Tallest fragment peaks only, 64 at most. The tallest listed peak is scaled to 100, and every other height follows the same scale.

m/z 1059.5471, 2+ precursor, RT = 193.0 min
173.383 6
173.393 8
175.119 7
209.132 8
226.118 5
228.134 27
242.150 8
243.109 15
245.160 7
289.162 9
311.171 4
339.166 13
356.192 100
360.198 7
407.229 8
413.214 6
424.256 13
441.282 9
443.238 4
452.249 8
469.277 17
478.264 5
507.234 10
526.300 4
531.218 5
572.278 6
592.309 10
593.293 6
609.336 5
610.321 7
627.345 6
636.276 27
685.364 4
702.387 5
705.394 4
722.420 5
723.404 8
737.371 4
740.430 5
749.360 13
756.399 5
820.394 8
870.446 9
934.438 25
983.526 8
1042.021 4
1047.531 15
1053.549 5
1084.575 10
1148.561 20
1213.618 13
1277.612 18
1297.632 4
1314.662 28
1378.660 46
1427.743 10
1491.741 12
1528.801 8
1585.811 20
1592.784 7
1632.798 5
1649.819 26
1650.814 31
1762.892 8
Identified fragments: y1 (175.12), y2 (289.16), y3 (360.20), y4 (507.23), y5 (636.28), y6 (749.36), y7 (820.39), y8 (934.44), y9 (1047.53), y10 (1148.56), y11 (1277.61), y12 (1378.66), y13 (1491.74), y14 (1592.78), y15 (1649.82), y16 (1762.89), b2 (228.13), b3 (356.19), b4 (469.28), b5 (526.30), b6 (627.35), b7 (740.43), y4-CH4SO (443.24), y5-CH4SO (572.28), y6-CH4SO (685.36), y7-CH4SO (756.40), y8-CH4SO (870.45), y9-CH4SO (983.53), y10-CH4SO (1084.58), y11-CH4SO (1213.62), y12-CH4SO (1314.66), y13-CH4SO (1427.74), y13-H2O++ (737.37), y14-CH4SO (1528.80), y15-CH4SO (1585.81), y15-NH3 (1632.80), b3-NH3 (339.17), b4-NH3 (452.25), b6-H2O (609.34), b6-NH3 (610.32), b7-H2O (722.42), b7-NH3 (723.40), b10-H2O (1053.55), a4 (441.28), QI internal (242.15), NQ internal (243.11), NQIG internal (413.21), y15 13C (1650.81)
Peptide matches:
- LNQIGTLTETLNAIEM[Oxidation]ANR, probability 0.99
PTMs: oxidation on M16
Theoretical neutral mass: 2117.0787 Da
Explained intensity: 87%
Precursor neutral mass: 2117.080 Da

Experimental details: Experimental condition: organism: human gut microbiota; material: fecal microbes (stool). Protease used: trypsin. Acquisition: HCD on Orbitrap Fusion.